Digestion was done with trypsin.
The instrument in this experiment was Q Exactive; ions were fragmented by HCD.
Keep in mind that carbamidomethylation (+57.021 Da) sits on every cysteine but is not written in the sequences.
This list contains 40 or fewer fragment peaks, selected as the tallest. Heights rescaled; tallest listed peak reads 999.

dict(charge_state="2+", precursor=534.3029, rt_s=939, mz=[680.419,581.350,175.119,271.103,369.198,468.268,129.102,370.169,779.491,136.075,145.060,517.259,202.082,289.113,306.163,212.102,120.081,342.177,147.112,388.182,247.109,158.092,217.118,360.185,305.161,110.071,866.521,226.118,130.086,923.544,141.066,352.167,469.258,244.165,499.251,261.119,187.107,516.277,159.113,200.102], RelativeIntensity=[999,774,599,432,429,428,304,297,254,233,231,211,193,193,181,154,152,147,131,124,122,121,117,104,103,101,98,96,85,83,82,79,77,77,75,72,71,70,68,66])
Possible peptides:
  SGGSVVLVGHR [99%]
Formula: C45H78N16O14 | Theoretical neutral mass: 1066.5883 Da | Error: +2.7 ppm | Share of listed intensity explained: 69% | Backbone bonds with an ion: 8 of 10 | Neutral mass: 1066.591 Da | Residues whose order the peaks leave open: S1-G2, G9-H10
Peaks accounted for: {"y6": 680.419, "y5": 581.350, "y1": 175.119, "b4-H2O": 271.103, "y3": 369.198, "y4": 468.268, "b5-H2O": 370.169, "y7": 779.491, "b2": 145.060, "b3": 202.082, "b4": 289.113, "b5": 388.182, "y1-NH3": 158.092, "a5": 360.185, "immonium H": 110.071, "y8": 866.521, "y9": 923.544, "a4": 261.119, "internal-SV": 187.107, "internal-SV-CO": 159.113}